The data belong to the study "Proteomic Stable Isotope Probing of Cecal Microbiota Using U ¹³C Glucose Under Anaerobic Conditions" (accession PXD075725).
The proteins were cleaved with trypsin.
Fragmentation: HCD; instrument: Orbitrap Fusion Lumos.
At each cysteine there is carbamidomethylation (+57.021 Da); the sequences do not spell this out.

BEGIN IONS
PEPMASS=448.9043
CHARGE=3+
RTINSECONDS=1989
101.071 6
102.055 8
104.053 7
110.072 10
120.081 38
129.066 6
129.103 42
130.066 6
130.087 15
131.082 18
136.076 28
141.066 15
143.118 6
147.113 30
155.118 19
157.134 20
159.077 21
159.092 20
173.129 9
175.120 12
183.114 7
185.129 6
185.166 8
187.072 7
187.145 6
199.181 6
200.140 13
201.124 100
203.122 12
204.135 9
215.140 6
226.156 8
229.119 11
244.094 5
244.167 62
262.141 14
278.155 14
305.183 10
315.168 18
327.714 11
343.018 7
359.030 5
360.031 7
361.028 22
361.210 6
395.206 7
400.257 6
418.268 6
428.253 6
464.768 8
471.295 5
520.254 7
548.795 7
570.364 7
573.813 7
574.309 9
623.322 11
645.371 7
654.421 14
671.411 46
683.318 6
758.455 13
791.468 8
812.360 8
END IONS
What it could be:
* VMEGHGIFIVDK | firm, 99%
Formula: C61H97N15O17S
Monoisotopic mass: 1343.6908 Da
Cleavages seen: 6 of 11
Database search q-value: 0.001
Fragment annotation:
147.113,y1
262.141,y2
361.210,y3
791.468,y7
464.768,y8++
623.322,y11++
129.103,y1-H2O
130.087,y1-NH3
548.795,y10-H2O++
203.122,a2
102.055,E immonium
104.053,M immonium
110.072,H immonium
120.081,F immonium